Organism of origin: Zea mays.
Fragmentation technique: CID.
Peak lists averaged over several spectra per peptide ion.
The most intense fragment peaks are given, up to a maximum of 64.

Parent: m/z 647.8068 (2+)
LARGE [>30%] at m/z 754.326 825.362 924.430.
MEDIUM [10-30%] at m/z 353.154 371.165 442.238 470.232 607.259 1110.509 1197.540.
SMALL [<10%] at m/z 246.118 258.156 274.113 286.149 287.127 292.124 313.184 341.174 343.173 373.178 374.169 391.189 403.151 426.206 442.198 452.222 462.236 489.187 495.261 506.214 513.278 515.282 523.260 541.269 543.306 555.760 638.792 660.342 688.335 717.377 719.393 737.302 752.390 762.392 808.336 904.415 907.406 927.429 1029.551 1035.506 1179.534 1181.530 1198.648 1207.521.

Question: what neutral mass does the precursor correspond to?
The value is 1293.599 Da, the product of (m/z − 1.00728) and 2.

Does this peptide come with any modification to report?
No, none.

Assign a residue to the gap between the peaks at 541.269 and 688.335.
The two peaks differ by 147.066; this matches phenylalanine (F), residue mass 147.068.

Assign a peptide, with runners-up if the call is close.
PSWVAFTDSER (confidence 0.99)

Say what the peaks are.
825.362 y7; 924.430 y8; 754.326 y6; 371.165 b3; 1110.509 y9; 1197.540 y10; 607.259 y5; 353.154 b3-H2O; 470.232 b4; 442.238 a4; 541.269 b5; 391.189 y3; 513.278 a5; 506.214 y4; 373.178 y3-H2O; 452.222 b4-H2O; 808.336 y7-NH3; 523.260 b5-H2O; 688.335 b6; 638.792 p-H2O++; 246.118 SW-CO internal; 660.342 a6; 737.302 y6-NH3; 286.149 y2-H2O; 1179.534 y10-H2O; 343.173 a3; 274.113 SW internal; 555.760 y9++; 489.187 y4-NH3; 907.406 y8-NH3; 287.127 y2-NH3; 904.415 b8

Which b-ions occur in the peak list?
b3, b4, b5, b6 and b8.

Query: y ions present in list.
y3, y4, y5, y6, y7, y8, y9 and y10.